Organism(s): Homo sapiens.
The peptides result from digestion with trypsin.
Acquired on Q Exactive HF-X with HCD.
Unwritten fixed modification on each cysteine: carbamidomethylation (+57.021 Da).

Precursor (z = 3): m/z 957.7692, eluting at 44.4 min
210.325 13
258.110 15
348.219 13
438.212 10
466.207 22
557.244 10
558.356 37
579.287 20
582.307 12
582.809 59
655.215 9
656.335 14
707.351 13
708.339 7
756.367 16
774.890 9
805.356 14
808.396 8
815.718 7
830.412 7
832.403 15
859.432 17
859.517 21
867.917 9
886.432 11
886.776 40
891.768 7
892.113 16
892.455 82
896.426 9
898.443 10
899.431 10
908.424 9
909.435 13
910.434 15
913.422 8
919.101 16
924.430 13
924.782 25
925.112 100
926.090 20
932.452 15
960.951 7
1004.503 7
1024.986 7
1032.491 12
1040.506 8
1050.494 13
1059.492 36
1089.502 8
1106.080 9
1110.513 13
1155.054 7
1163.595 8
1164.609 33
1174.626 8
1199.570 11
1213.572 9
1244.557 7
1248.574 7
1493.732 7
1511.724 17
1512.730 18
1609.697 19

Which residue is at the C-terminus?
K = lysine.

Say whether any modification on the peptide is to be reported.
Yes, a SILAC label on K11, phosphorylation on S21, phosphorylation on S24 and a SILAC label on K26.

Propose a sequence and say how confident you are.
DAAAHLQTSHK[Label:2H(4)]PSAEDAEGQS[Phospho]PLS[Phospho]QK[Label:2H(4)]
Assignment confidence: secure, 99%

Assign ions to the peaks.
prec-H3PO4+++ 925.112, b11++ 582.809, y5-H3PO4 558.356, b21-H3PO4++ 1059.492, b11 1164.609, b5 466.207, b6 579.287, y15-H3PO4 1609.697, b16++ 832.403, b18++ 932.452, y8-H3PO4 910.434, b3 258.110, y5 656.335, y15-H3PO4++ 805.356, b7 707.351, y3-H3PO4 348.219, y10-H3PO4 1110.513, b10 1032.491, a5 438.212, b15++ 774.890, b23++ 1213.572, b17++ 867.917, b8 808.396, b19++ 960.951, b20++ 1024.986

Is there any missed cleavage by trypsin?
Zero missed sites.

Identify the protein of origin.
Nuclear receptor-binding factor 2 (NRBF2, Q96F24), residues 93 to 118.

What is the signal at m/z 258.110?
The peak at m/z 258.110 is b3: the first 3 residues (DAA), charge 1+.

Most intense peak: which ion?
The peak at m/z 925.112 comes from prec-H3PO4+++, that is, the whole peptide after loss of phosphoric acid.